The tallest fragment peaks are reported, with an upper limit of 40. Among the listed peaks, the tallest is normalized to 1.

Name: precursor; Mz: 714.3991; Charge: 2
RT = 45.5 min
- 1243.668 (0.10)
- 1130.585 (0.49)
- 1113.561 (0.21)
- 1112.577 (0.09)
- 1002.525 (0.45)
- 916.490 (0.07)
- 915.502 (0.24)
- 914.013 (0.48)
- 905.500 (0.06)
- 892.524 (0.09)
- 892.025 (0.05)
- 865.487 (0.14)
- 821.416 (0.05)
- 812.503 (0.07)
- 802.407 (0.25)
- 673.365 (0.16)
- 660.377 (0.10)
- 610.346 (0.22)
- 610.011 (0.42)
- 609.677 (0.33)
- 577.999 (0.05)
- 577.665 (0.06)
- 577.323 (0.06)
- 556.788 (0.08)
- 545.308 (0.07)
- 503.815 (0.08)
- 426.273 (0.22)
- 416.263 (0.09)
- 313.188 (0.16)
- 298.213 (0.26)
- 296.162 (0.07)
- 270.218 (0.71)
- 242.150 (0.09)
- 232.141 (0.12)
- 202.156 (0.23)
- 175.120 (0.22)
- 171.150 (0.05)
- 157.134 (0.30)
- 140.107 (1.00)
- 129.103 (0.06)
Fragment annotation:
175.120  y(1)
232.141  y(2)
416.263  y(3)
545.308  y(4)
673.365  y(5)
802.407  y(6)
1002.525  y(8)
1130.585  y(9)
1243.668  y(10)
298.213  b(2)
426.273  b(3)
1112.577  y(9)-H2O
1113.561  y(9)-NH3
556.788  y(9)-H2O^2
865.487  b(7)-H2O
157.134  a(1)
270.218  a(2)
242.150  internal LQ
First choice: K[Propionyl]LQSLEQEK[Propionyl]GR (fairly confident, 85%)
Formula: C61H106N18O21
Calculated mass: 1426.7780 Da
Error: +4.0 ppm
Matched intensity: 50%
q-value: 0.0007

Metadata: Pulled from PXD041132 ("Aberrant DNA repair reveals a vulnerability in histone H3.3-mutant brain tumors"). The sample analysed here came from Homo sapiens. Conditions of this sample: strain: U2OS; material: cells (histone gel bands from total extract). Digestion: trypsin. Data were collected with HCD fragmentation on Q Exactive HF.